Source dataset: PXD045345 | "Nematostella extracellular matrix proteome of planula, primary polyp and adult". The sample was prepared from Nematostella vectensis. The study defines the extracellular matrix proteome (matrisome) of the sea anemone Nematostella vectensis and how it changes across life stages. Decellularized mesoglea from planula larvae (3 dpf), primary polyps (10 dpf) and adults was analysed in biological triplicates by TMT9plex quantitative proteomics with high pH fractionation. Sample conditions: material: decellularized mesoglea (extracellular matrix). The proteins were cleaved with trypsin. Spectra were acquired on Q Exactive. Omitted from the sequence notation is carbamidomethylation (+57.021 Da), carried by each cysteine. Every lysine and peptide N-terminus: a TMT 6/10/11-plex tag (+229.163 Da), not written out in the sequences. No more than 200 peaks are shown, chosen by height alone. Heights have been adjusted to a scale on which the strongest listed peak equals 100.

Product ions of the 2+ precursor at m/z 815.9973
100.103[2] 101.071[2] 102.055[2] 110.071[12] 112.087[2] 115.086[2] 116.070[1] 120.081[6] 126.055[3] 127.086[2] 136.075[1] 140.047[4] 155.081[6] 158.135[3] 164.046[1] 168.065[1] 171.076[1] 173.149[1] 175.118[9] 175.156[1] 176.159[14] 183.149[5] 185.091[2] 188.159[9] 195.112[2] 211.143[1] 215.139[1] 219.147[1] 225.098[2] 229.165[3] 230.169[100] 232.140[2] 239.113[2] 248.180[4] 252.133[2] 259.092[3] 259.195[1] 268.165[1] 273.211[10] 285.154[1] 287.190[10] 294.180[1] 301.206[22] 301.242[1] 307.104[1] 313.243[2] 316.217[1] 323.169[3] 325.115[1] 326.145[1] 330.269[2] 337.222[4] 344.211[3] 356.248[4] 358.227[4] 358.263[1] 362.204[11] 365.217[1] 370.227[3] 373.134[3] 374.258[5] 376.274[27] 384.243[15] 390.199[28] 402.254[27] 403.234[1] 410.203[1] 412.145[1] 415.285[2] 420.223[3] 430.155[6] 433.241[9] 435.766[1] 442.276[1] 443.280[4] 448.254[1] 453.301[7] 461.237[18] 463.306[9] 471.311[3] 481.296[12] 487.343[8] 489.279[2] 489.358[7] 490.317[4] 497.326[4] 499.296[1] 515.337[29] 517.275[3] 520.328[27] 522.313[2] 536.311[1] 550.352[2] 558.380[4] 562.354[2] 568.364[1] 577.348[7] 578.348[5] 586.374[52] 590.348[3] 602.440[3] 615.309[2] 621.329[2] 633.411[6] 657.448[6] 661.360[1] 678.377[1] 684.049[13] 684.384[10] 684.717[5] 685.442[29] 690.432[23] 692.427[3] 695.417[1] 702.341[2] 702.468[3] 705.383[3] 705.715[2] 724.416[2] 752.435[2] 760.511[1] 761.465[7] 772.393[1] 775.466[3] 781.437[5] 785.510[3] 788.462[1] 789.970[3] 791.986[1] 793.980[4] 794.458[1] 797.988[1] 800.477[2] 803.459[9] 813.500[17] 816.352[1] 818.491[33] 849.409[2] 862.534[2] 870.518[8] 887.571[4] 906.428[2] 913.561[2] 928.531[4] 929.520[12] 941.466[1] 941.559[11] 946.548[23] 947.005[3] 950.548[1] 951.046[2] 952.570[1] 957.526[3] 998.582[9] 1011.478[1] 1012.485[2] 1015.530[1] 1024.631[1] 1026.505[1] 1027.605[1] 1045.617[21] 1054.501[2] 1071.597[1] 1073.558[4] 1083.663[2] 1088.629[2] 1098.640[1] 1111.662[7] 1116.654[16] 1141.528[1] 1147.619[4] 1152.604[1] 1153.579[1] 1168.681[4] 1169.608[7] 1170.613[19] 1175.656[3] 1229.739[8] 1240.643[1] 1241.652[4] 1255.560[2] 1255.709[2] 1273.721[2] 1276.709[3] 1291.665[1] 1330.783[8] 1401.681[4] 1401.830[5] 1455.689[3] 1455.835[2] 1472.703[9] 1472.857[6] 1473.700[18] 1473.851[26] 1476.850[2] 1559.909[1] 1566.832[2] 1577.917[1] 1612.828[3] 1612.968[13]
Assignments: 376.274 (y1 +K) | 463.306 (y2 +S) | 520.328 (y3 +G) | 633.411 (y4 +L) | 690.432 (y5 +G) | 761.465 (y6 +A) | 818.491 (y7 +G) | 946.548 (y8 +Q) | 1045.617 (y9 +V) | 1116.654 (y10 +A) | 1229.739 (y11 +L) | 1330.783 (y12 +T) | 301.206 (b1 +A) | 402.254 (b2 +T) | 515.337 (b3 +L) | 586.374 (b4 +A) | 685.442 (b5 +V) | 813.500 (b6 +Q) | 870.518 (b7 +G) | 941.559 (b8 +A) | 998.582 (b9 +G) | 1111.662 (b10 +L) | 1168.681 (b11 +G) | 1255.709 (b12 +S) | 358.263 (y1-H2O) | 800.477 (y7-H2O) | 928.531 (y8-H2O) | 929.520 (y8-NH3) | 1027.605 (y9-H2O) | 1098.640 (y10-H2O) | 384.243 (b2-H2O) | 497.326 (b3-H2O) | 568.364 (b4-H2O) | 273.211 (a1) | 374.258 (a2) | 487.343 (a3) | 558.380 (a4) | 657.448 (a5) | 785.510 (a6) | 913.561 (a8) | 1083.663 (a10) | 215.139 (internal TL) | 285.154 (internal VQG) | 101.071 (Q immonium) | 230.169 (intact tag)
What it could be:
1. ATLAVQGAGLGSK | 99%
Mods: only the fixed ones; Chemical formula: C66[13C]8H129N17[15N]2O21; Monoisotopic mass: 1629.9820 Da; Matched intensity: 51%; Cleavages seen: 12 of 12; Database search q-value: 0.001; From protein: Uncharacterized protein (NEMVEDRAFT_v1g243534, A7S8C3); Residues: 285-297; Specificity: one end was not made by the enzyme